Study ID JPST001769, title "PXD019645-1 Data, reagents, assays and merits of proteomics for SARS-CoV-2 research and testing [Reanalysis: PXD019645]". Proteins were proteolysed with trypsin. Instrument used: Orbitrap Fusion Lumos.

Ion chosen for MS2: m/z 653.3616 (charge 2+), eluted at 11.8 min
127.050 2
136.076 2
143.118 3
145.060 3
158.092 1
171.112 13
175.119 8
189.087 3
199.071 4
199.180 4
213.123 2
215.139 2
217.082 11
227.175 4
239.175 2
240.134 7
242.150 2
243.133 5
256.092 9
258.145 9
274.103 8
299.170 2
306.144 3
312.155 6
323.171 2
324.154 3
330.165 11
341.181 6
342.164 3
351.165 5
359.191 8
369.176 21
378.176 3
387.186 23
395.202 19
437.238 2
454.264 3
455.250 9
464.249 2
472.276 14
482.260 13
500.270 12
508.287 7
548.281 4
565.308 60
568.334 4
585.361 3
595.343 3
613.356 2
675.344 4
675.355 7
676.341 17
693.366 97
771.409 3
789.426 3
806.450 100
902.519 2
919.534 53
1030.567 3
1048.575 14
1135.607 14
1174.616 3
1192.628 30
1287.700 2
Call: LGSELIQGLGYR 99%
PTMs: none
Elemental formula: C58H96N16O18
Explained intensity: 91%
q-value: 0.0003
Precursor neutral mass: 1304.709 Da
Order not shown by the fragments: G10-Y11
Peak annotations: 127.050: internal GS-H2O | 136.076: imm. Y | 143.118: a2 | 145.060: internal GS | 158.092: y1-NH3 | 171.112: b2 | 175.119: y1 | 189.087: internal SE-CO | 199.071: internal SE-H2O | 199.180: internal LI-CO | 215.139: internal EL-CO | 217.082: internal SE | 227.175: internal LI | 240.134: b3-H2O | 242.150: internal IQ | 243.133: internal EL | 256.092: internal GSE-H2O | 258.145: b3 | 274.103: internal GSE | 299.170: internal IQG | 312.155: internal SEL-H2O | 330.165: internal SEL | 359.191: a4 | 369.176: b4-H2O | 378.176: y3-NH3 | 387.186: b4 | 395.202: y3 | 472.276: a5 | 482.260: b5-H2O | 500.270: b5 | 508.287: y4 | 548.281: y5-NH3 | 565.308: y5 | 585.361: a6 | 595.343: b6-H2O | 613.356: b6 | 676.341: y6-NH3 | 693.366: y6 | 789.426: y7-NH3 | 806.450: y7 | 919.534: y8 | 1030.567: y9-H2O | 1048.575: y9 | 1135.607: y10 | 1174.616: y11-H2O | 1192.628: y11